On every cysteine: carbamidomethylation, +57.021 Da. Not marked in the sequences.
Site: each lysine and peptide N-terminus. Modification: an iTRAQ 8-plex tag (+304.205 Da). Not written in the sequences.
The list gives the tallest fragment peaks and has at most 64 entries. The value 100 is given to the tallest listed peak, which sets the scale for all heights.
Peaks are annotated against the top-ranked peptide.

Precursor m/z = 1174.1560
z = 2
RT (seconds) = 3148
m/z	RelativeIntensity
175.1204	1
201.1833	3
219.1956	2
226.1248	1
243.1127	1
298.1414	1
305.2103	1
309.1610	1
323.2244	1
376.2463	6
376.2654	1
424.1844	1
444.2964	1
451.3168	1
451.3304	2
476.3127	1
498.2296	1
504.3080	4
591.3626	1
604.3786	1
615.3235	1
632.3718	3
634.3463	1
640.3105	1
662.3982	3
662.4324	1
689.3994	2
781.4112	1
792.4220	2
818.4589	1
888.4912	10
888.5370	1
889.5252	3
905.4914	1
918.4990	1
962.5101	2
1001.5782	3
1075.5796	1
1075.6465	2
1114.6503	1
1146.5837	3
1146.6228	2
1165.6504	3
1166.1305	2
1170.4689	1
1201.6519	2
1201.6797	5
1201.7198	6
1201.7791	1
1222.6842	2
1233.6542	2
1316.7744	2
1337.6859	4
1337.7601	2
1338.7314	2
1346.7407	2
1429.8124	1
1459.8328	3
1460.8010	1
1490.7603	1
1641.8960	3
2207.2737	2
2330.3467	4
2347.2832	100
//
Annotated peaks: 175.1204: y(1) +R, 444.2964: y(4) +AVV, 591.3626: y(5) +F, 662.3982: y(6) +A, 888.4912: y(8) +PE, 1001.5782: y(9) +L, 1114.6503: y(10) +L, 1201.6797: y(11) +S, 1429.8124: y(13) +LD, 376.2463: b(1) +A, 504.3080: b(2) +Q, 632.3718: b(3) +Q, 689.3994: b(4) +G, 918.4990: b(6) +QT, 1146.6228: b(8) +LD, 1233.6542: b(9) +S, 1346.7407: b(10) +L, 1459.8328: b(11) +L, 1641.8960: y(15)-NH3, 476.3127: a(2), 604.3786: a(3), 1165.6504: parent-NH3^2+, 298.1414: internal-PEA
Call: AQQGQTLDSLLPEAFAVVR [near certain]
Modifications: only the fixed ones
Elemental formula: C97[13C]7H171N28[15N]O32
Calculated mass: 2346.2850 Da
Matched intensity: 26%
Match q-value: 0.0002
Residues the ladder does not order: Q5-T6, L7-D8, P12-E13, A16-V18

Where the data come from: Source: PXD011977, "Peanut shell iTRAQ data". Source organism: Arachis hypogaea. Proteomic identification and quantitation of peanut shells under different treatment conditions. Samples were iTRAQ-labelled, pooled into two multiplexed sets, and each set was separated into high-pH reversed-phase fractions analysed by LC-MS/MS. Sample details: run type: fraction series; material: shell; extract: high-pH reversed-phase peptide fraction; itraq channels: mixed treatment conditions. Proteolysis was carried out with trypsin. Which instrument? TripleTOF 5600.